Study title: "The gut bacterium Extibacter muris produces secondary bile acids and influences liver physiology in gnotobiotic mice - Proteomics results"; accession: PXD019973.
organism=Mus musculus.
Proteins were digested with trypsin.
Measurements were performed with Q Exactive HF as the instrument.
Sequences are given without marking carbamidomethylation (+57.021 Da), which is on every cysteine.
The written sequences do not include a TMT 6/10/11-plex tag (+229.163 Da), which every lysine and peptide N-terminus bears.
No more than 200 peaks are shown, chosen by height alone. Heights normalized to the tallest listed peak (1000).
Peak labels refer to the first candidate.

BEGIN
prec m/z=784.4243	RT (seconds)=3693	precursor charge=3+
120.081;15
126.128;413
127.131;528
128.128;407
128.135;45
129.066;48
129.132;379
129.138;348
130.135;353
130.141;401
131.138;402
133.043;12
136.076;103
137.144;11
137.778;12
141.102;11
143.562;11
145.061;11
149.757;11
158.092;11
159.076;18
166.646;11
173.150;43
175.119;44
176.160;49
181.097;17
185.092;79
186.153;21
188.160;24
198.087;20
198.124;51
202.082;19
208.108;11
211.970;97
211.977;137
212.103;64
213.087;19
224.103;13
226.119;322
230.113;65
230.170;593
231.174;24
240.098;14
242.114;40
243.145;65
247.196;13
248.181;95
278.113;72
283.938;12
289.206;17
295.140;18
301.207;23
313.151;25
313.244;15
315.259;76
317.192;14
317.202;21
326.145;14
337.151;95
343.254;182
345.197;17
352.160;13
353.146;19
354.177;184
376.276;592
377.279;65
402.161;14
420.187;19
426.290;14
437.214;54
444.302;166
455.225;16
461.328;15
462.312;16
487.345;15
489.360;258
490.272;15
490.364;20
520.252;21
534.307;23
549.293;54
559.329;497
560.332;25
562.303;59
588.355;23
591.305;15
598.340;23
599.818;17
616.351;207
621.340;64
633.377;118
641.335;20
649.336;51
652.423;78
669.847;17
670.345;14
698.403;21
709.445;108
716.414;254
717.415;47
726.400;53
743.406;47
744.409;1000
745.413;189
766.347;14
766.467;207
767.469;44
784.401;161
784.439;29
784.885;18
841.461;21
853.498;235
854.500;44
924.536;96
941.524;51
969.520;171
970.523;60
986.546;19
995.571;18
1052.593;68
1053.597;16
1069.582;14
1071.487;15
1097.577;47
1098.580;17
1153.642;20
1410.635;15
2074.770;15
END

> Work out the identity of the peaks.
376.28 y1; 489.36 y2; 652.42 y3; 709.45 y4; 766.47 y5; 853.50 y6; 924.54 y7; 995.57 y8; 1052.59 y9; 1153.64 y10; 670.35 y18+++; 343.25 b1; 444.30 b2; 559.33 b3; 616.35 b4; 744.41 b5; 841.46 b6; 969.52 b7; 1097.58 b8; 426.29 b2-H2O; 598.34 b4-H2O; 726.40 b5-H2O; 315.26 a1; 588.36 a4; 716.41 a5; 941.52 a7; 1069.58 a8; 129.07 internal GA; 145.06 internal SG; 159.08 internal TG; 198.12 internal QP-CO; 202.08 internal SGG; 212.10 internal QT-H2O; 226.12 internal QP; 230.11 internal QT; 278.11 internal GGY; 354.18 internal QPQ; 402.16 internal TN(deam)GQ; 455.23 internal PQQT; 136.08 immonium Y; 230.17 whole tag; 126.13 reporter ion; 127.13 reporter ion; 128.13 reporter ion; 128.14 reporter ion; 129.13 reporter ion; 129.14 reporter ion; 130.14 reporter ion; 130.14 reporter ion; 131.14 reporter ion; 231.17 whole tag iso1; 377.28 y1 iso1; 490.36 y2 iso1; 560.33 b3 iso1; 717.42 a5 iso1; 745.41 b5 iso1; 767.47 y5 iso1; 854.50 y6 iso1; 970.52 b7 iso1; 1053.60 y9 iso1; 1098.58 b8 iso1

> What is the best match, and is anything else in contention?
* ITN(deam)GQPQQTTGAASGGYIK 99%